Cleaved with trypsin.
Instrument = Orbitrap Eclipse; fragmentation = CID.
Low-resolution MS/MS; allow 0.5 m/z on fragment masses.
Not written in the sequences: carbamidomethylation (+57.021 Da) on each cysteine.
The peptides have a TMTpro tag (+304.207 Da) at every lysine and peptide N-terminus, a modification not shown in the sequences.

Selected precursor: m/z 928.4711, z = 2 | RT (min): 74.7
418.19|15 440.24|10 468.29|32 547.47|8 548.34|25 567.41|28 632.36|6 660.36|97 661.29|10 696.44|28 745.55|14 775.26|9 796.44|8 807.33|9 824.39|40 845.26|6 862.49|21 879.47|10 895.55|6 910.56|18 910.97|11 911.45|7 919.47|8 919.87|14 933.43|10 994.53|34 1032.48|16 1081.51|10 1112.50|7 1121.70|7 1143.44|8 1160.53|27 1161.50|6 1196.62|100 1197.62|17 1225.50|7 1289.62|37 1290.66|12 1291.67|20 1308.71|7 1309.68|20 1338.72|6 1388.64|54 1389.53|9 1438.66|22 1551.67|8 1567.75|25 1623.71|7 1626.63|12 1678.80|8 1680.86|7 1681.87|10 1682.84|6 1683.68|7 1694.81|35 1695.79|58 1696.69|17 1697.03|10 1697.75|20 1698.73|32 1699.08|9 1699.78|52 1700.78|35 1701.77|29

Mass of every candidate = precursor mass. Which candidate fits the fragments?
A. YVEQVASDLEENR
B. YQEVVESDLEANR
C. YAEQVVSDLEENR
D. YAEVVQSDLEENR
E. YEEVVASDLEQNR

Option A, YVEQVASDLEENR.

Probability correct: 0.99
Peak annotations:
y3: 418.19
y5: 660.36
y6: 775.26
y7: 862.49
y8: 933.43
y9: 1032.48
y10: 1160.53
y11: 1289.62
y12: 1388.64
b1: 468.29
b2: 567.41
b3: 696.44
b4: 824.39
b6: 994.53
b7: 1081.51
b8: 1196.62
b9: 1309.68
b10: 1438.66
b11: 1567.75
b12: 1681.87
y7-NH3: 845.26
y10-NH3: 1143.44
b4-NH3: 807.33
b9-H2O: 1291.67
a1: 440.24
a4: 796.44
a5: 895.55
p-H2O 2+: 919.47
y5 isotope: 661.29
y10 isotope: 1161.50
b8 isotope: 1197.62
y11 isotope: 1290.66
y12 isotope: 1389.53
b12 isotope: 1682.84